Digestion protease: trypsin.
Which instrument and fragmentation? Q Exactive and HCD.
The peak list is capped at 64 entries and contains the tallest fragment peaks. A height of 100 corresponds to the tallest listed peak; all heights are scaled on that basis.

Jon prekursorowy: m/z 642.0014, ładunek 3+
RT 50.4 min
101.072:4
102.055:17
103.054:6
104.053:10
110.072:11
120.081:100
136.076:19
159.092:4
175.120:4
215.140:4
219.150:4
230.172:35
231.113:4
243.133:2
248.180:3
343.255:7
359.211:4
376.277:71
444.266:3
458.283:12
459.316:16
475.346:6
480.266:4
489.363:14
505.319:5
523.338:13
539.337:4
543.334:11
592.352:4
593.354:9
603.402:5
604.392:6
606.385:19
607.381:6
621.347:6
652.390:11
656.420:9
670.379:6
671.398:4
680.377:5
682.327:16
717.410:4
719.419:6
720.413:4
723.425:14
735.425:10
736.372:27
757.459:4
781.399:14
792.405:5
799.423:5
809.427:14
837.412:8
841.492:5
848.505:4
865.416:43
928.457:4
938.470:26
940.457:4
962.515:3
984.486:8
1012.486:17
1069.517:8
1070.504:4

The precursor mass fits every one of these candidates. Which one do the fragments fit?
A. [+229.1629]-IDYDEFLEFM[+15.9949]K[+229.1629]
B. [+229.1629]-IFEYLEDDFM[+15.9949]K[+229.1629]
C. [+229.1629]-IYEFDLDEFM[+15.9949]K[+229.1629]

A, peptide [+229.1629]-IDYDEFLEFM[+15.9949]K[+229.1629].

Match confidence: 0.99
Labelled peaks: 102.06 is imm E; 104.05 is imm M; 120.08 is imm F; 136.08 is imm Y; 215.14 is LE-CO internal; 230.17 is whole tag; 243.13 is LE internal; 343.26 is b1; 376.28 is y1; 458.28 is b2; 459.32 is y2-CH4SO; 593.35 is a3; 606.39 is y3-CH4SO; 621.35 is b3; 670.38 is y3; 735.43 is y4-CH4SO; 736.37 is b4; 799.42 is y4; 848.51 is y5-CH4SO; 865.42 is b5; 984.49 is a6; 1012.49 is b6